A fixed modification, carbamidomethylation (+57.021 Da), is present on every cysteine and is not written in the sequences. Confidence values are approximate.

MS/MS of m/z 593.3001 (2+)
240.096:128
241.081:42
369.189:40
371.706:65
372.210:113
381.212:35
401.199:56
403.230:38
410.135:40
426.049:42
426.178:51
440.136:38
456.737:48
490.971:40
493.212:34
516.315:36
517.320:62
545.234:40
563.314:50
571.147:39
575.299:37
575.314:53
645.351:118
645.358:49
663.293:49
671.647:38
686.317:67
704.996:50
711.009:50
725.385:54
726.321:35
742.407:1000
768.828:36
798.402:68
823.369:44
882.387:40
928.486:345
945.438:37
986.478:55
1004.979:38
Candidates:
1. EQWPELDLR 99%
Molecular formula: C53H80N14O17 | Share of listed intensity explained: 55% | Protein's organism: Flavobacterium johnsoniae | Measured neutral mass: 1184.586 Da
Annotation:
* 742.407 = y6
* 928.486 = y7
* 240.096 = b2-H2O
* 371.706 = y6^2
* 725.385 = y6-NH3
* 426.178 = b3-H2O
* 645.358 = y5
* 241.081 = b2-NH3
* 403.230 = y3
* 516.315 = y4

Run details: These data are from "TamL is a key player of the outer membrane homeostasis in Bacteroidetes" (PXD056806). The sample was sourced from Flavobacterium johnsoniae. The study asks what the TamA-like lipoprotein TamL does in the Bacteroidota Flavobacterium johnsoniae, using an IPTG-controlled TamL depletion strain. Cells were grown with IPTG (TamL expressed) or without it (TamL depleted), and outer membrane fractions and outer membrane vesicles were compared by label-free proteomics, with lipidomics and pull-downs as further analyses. Experimental condition: medium: CYE medium. The enzyme used for digestion was trypsin. Source instrument: timsTOF Pro.